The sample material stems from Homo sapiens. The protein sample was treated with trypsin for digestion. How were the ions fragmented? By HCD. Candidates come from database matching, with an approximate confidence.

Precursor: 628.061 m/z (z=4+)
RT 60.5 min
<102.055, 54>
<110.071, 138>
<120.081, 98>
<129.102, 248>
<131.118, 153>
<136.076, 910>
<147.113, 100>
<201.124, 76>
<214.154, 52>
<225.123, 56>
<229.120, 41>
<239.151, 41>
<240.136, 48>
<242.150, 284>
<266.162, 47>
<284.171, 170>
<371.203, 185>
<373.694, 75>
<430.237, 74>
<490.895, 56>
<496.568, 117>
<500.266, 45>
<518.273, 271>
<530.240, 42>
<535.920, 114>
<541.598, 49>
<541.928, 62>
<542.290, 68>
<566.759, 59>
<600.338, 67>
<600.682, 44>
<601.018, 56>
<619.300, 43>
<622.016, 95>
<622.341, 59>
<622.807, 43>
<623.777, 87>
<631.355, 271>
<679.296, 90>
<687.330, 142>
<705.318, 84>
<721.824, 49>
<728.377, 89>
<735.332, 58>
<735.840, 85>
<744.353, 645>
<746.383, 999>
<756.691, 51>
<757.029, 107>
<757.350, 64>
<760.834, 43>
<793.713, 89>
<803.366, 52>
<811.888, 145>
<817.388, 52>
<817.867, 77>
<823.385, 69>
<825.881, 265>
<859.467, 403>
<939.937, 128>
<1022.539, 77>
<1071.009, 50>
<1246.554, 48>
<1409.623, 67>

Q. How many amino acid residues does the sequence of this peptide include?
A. The peptide is 21 residues long.

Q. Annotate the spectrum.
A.
- y1 +K, 147.113
- y2 +H, 284.171
- y3 +S, 371.203
- y4 +F, 518.273
- y5 +L, 631.355
- y6 +D, 746.383
- y6++, 373.694
- y7 +L, 859.467
- y7++, 430.237
- y8 +Y, 1022.539
- y19+++, 756.691
- b2 +IQ, 242.150
- b5 +KGD, 542.290
- b11++, 622.807
- b12++ +E, 687.330
- b13++ +N, 744.353
- b13+++, 496.568
- b14++ +Y, 825.881
- b16++ +LD, 939.937
- y1-H2O, 129.102
- y2-H2O, 266.162
- y4-H2O, 500.266
- y6-H2O, 728.377
- b2-NH3, 225.123
- b13-NH3++, 735.840
- a2, 214.154
- internal LD-CO, 201.124
- internal LD, 229.120
- E immonium, 102.055
- H immonium, 110.071
- F immonium, 120.081
- Y immonium, 136.076
- y19+++ 13C, 757.029

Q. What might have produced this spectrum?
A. IQKGDSKKDDEENYLDLFSHK (0.99)

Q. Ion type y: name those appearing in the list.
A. y1, y2, y3, y4, y5, y6, y7, y8 and y19.

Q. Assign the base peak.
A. Assignment for m/z 746.383: y6, i.e. the last 6 residues (DLFSHK), charge 1+.